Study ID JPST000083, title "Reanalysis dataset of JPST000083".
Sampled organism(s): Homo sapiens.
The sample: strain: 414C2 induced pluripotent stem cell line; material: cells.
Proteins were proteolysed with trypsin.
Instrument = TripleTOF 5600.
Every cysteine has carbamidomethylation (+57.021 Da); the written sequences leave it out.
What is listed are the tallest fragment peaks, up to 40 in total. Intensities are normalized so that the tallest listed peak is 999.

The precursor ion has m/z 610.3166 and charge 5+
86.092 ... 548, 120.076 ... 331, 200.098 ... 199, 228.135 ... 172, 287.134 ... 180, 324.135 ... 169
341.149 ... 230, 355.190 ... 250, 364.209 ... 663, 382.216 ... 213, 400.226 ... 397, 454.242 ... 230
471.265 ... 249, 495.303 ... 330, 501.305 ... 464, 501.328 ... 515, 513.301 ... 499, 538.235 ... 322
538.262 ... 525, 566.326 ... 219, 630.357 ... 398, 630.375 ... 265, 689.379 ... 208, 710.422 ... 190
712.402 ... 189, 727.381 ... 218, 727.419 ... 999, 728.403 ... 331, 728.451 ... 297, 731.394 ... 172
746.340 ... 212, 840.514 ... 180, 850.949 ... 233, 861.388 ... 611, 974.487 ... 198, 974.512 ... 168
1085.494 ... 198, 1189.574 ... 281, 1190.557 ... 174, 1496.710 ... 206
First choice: LGGTALAQCFSQLGEHPPDLDLPENLVR, probable
Monoisotopic mass: 3046.5182 Da; Bond coverage: 9 of 27; Protein match: Phosphoribosylformylglycinamidine synthase (PFAS, O15067); Protein's organism: Homo sapiens
Peak labels:
86.092 ... 548 (none), 120.076 ... 331 (none), 200.098 ... 199 (none), 228.135 ... 172 (b3), 287.134 ... 180 (internal-GGTA), 324.135 ... 169 (none)
341.149 ... 230 (internal-PEN), 355.190 ... 250 (none), 364.209 ... 663 (y6 2+), 382.216 ... 213 (b5-H2O), 400.226 ... 397 (b5), 454.242 ... 230 (none)
471.265 ... 249 (none), 495.303 ... 330 (none), 501.305 ... 464 (y4), 501.328 ... 515 (none), 513.301 ... 499 (b6), 538.235 ... 322 (none)
538.262 ... 525 (none), 566.326 ... 219 (b7-H2O), 630.357 ... 398 (y5), 630.375 ... 265 (none), 689.379 ... 208 (y12 2+), 710.422 ... 190 (none)
712.402 ... 189 (b8), 727.381 ... 218 (none), 727.419 ... 999 (y6), 728.403 ... 331 (none), 728.451 ... 297 (none), 731.394 ... 172 (none)
746.340 ... 212 (none), 840.514 ... 180 (none), 850.949 ... 233 (y15 2+), 861.388 ... 611 (none), 974.487 ... 198 (none), 974.512 ... 168 (none)
1085.494 ... 198 (none), 1189.574 ... 281 (none), 1190.557 ... 174 (none), 1496.710 ... 206 (none)